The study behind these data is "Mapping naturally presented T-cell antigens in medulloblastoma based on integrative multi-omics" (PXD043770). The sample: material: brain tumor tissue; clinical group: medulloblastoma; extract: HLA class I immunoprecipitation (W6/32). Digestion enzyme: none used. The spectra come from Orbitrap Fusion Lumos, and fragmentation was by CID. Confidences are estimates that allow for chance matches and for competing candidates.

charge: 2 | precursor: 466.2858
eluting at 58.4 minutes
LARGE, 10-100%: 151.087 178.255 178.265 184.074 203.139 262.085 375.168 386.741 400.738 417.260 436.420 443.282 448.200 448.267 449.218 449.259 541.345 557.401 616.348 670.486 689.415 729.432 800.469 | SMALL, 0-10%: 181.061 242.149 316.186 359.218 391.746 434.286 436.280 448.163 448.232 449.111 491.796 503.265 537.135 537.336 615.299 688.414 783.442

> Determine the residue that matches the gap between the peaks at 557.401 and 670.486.
A gap of 113.085 fits leucine or isoleucine (L/I), residue mass 113.084.

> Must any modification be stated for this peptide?
The answer is yes: oxidation on M2.

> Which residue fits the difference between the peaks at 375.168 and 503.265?
The observed gap, 128.097, agrees with the residue mass of lysine (K), 128.095.

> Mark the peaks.
203.139 y2 +AI; 557.401 y5 +KIL; 670.486 y6 +L; 262.085 b2 +NM(+15.99); 375.168 b3 +L; 503.265 b4 +K; 616.348 b5 +I; 729.432 b6 +L; 800.469 b7 +A; 400.738 b7²⁺; 783.442 b7-NH3; 434.286 parent-CH4SO²⁺

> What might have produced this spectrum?
NM(+15.99)LKILAI
Estimated confidence: very high, 99%